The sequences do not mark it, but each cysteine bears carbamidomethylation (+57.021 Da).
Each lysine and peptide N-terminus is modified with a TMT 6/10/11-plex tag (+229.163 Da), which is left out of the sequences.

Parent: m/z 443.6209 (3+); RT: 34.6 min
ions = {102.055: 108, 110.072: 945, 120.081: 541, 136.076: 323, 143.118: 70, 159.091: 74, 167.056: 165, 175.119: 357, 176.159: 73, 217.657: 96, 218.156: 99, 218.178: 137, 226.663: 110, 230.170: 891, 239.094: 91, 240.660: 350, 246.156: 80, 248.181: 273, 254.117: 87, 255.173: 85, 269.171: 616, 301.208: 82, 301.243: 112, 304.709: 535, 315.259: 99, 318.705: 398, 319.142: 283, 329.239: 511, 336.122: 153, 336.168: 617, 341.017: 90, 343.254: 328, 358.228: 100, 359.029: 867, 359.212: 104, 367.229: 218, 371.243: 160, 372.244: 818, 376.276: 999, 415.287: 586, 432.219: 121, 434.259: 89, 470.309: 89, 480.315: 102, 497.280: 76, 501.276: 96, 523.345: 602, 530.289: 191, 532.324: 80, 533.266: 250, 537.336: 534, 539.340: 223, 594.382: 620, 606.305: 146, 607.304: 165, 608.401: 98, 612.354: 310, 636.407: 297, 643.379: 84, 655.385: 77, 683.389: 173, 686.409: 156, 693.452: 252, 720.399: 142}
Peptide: IHGVVAFK 99%
Precursor mass error: +2.0 ppm
Share of listed intensity explained: 43%
Residues the ladder does not order: none
Fragment ions: {"110.072": "immonium H", "120.081": "immonium F", "230.170": "cleaved tag", "240.660": "b2++", "269.171": "b3++", "315.259": "a1", "318.705": "b4++", "343.254": "b1", "376.276": "y1", "480.315": "b2", "523.345": "y2", "537.336": "b3", "594.382": "y3", "636.407": "b4", "693.452": "y4"}

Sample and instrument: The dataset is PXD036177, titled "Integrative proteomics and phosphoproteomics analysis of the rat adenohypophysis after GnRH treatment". Sample source (organism): Rattus norvegicus. Sample details: material: adenohypophysis; multiplexed conditions: negative control and GnRH (gonadorelin) treated. Digestion enzyme: trypsin. Which instrument and fragmentation? Q Exactive HF and HCD.